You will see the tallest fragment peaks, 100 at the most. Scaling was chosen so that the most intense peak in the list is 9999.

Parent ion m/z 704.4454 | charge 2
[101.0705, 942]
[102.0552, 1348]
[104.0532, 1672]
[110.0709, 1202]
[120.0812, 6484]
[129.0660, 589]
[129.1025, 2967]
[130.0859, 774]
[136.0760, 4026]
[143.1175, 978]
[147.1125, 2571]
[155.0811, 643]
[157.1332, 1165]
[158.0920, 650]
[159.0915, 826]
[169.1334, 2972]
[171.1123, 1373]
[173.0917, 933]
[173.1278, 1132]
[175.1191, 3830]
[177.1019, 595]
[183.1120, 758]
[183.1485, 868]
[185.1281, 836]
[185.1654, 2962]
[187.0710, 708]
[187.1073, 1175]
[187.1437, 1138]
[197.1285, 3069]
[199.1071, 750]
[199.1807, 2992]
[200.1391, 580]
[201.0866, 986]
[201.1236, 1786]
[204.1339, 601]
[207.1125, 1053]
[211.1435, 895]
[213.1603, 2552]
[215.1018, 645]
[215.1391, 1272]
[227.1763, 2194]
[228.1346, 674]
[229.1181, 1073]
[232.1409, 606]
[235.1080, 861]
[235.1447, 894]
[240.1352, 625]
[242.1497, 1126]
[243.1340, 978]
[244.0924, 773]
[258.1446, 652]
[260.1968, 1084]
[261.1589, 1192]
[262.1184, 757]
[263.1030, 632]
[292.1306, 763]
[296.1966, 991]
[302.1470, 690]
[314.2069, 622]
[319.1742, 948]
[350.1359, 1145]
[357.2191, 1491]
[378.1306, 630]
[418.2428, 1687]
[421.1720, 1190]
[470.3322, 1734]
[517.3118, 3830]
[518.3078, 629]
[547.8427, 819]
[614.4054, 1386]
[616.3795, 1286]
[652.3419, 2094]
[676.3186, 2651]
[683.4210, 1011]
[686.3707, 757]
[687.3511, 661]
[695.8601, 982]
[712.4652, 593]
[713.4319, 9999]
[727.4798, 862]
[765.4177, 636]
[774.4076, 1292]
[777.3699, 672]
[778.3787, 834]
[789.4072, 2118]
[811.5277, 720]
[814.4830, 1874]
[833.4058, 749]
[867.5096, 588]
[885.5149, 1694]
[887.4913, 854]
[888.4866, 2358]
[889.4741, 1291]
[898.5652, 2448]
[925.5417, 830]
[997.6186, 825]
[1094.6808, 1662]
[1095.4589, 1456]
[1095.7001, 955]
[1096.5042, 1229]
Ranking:
- IVTPVSVELPILK, 0.90
Modifications: none | Chemical formula: C67H118N14O18 | Error: +1.0 ppm | Intensity explained: 17% | Backbone bonds with an ion: 9 of 12 | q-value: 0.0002 | Protein: Response regulator (VC_A0189, Q9KMX7) | Residues: 127-139 | Observed mass: 1406.876 Da
Labelled peaks: 129.1025 is y1-H2O, 185.1654 is a2, 147.1125 is y1, 213.1603 is b2, 898.5652 is y8, 470.3322 is y4, 1094.6808 is y10, 102.0552 is imm(E), 260.1968 is y2, 296.1966 is b3-H2O, 997.6186 is y9, 547.8427 is y10(2+), 130.0859 is y1-NH3, 811.5277 is y7, 314.2069 is b3, 712.4652 is y6

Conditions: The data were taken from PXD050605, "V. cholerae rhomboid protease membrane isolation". Species sampled: Vibrio cholerae O1 biovar El Tor str. N16961. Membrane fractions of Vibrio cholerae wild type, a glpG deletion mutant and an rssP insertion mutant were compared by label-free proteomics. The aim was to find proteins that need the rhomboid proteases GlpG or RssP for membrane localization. Sample details: strain: N16961; material: membrane fraction; fraction: gel band 10. The enzyme used for digestion was trypsin. Data acquired on Orbitrap Fusion Lumos.